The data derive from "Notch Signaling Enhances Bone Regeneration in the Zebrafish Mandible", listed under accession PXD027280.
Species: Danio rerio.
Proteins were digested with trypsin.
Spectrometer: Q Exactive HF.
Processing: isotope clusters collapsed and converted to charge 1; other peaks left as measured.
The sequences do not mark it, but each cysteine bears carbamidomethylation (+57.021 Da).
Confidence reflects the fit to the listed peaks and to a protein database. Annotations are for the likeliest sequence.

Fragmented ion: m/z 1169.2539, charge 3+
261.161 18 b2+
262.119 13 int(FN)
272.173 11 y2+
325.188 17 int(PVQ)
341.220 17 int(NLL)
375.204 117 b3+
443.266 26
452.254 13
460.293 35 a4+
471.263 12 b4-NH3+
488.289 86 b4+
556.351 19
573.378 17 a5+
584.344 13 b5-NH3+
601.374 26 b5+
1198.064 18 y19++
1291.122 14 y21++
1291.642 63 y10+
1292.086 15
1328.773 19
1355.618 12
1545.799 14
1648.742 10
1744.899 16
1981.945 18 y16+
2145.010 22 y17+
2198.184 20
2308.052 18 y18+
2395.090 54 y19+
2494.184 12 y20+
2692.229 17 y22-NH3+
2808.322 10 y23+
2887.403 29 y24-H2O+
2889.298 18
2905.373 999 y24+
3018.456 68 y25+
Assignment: IFNLLPVQSVSYYPYSVEDEQACLYVRPR
Est. probability: 90%
Could also be: none
Modifications: only the fixed ones; Chemical formula: C161H241N39O47S; Share of listed intensity explained: 90%; Cleavages seen: 13 of 28; From protein: Alpha-2 macroglobulin-like protein (a2m2e, B8QSI4); Protein positions: 620-648; Stretches of unproven order: I1-F2, V7-Q8, P14-D19, E20-R27, P28-R29